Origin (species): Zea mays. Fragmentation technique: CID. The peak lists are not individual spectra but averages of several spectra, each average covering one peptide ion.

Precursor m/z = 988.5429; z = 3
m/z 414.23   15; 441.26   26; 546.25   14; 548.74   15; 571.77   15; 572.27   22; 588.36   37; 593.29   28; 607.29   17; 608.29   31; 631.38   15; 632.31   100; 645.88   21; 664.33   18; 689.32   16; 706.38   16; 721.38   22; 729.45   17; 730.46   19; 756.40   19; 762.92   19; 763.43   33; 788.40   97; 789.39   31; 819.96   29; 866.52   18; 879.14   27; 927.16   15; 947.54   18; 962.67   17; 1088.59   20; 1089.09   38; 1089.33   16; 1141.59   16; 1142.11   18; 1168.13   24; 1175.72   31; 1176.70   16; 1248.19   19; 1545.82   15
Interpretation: LAFHYGVPADAALLAYDPVLHVLAVATR (0.90)
Molecular formula: C140H215N35O36; Bond coverage: 12 of 27; Order taken from the database: L1-A2, F3-H4, P8-A11, A15-Y16, P18-L20, V22-R28
Ion assignments:
b(5): 632.31
b(7): 788.40
y(21)++ M+1: 1089.09
y(11)++: 588.36
y(14)++ M+1: 763.43
b(7) M+1: 789.39
y(11): 1175.72
y(12)++: 645.88
y(21)++: 1088.59
y(14)++: 762.92
y(24)++: 1248.19
y(8): 866.52
b(12)++: 607.29
y(7): 729.45
b(6): 689.32
b(11)++: 571.77
y(26)+++: 927.16